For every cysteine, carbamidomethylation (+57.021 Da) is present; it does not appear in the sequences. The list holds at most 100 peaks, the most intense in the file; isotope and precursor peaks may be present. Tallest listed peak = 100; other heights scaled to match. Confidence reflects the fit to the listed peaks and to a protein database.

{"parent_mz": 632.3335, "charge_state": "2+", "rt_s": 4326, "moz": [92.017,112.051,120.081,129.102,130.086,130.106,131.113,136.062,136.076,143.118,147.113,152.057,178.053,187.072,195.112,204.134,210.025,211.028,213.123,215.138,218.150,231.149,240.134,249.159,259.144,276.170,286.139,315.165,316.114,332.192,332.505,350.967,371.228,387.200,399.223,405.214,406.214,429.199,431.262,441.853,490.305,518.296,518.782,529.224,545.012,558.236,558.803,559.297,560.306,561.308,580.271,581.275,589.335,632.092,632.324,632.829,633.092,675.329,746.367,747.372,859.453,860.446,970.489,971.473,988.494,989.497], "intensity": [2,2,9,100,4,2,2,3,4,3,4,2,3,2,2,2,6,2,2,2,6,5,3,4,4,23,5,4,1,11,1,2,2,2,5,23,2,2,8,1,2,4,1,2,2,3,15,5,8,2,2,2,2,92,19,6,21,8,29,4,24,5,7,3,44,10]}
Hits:
1. FKEIADEVNAK (confidence 99%)
Matched intensity: 62%
Cleavages seen: 10 of 10
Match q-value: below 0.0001
Protein: Serine hydroxymethyltransferase (glyA, P66803)
What each peak is:
imm(F)	120.081
y(1)-H2O	129.102
y(1)-NH3	130.086
y(1)-H2O 13C	130.106
y(1)	147.113
AD internal	187.072
y(2)	218.150
b(2)-NH3	259.144
b(2)	276.170
y(3)-NH3	315.165
ADE internal	316.114
y(3)	332.192
KEI internal	371.228
b(3)-H2O	387.200
b(3)	405.214
b(3) 13C	406.214
EIAD internal	429.199
y(4)	431.262
a(4)	490.305
b(4)	518.296
y(10)++	558.803
y(5)	560.306
y(5) 13C	561.308
b(5)	589.335
y(6)	675.329
y(7)	746.367
y(7) 13C	747.372
y(8)	859.453
y(9)-H2O	970.489
y(9)-NH3	971.473
y(9)	988.494
y(9) 13C	989.497

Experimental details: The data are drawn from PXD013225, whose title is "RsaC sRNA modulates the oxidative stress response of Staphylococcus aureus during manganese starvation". Sample source (organism): Staphylococcus aureus. Conditions of this sample: material: cytoplasmic proteins; method: label-free nanoLC-MS/MS. Proteolysis: trypsin.